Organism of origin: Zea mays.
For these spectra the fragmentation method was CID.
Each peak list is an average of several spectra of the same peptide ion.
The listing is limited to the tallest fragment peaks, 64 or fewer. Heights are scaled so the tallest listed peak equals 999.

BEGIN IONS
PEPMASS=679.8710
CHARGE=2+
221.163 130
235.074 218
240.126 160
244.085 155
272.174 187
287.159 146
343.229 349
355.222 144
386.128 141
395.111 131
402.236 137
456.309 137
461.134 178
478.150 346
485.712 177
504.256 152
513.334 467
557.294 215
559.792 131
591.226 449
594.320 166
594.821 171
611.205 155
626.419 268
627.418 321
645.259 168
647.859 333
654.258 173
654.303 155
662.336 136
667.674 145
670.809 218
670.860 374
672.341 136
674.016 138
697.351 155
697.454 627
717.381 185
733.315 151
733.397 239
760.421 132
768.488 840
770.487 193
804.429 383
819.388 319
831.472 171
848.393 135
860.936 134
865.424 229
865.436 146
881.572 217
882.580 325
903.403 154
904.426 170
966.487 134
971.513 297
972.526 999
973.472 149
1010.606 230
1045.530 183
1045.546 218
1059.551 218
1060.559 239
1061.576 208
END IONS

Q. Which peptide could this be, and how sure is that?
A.
1. M[Oxidation]SNELAALGIPVK, probability 0.99

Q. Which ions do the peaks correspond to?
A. 235.07 = b2, 343.23 = y3, 456.31 = y4, 461.13 = b4-NH3, 478.15 = b4, 513.33 = y5, 591.23 = b5, 626.42 = y6, 645.26 = b6-NH3, 647.86 = precursor-CH4SO^2, 670.86 = precursor-H2O^2, 697.45 = y7, 733.32 = b7, 768.49 = y8, 881.57 = y9, 903.40 = b9, 1010.61 = y10

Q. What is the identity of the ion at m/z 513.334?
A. The ion y5 gives the peak at m/z 513.334; it corresponds to the last 5 residues (GIPVK), charge 1+.

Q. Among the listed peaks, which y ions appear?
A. y3, y4, y5, y6, y7, y8, y9 and y10.

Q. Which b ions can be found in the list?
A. b2, b4, b5, b7 and b9.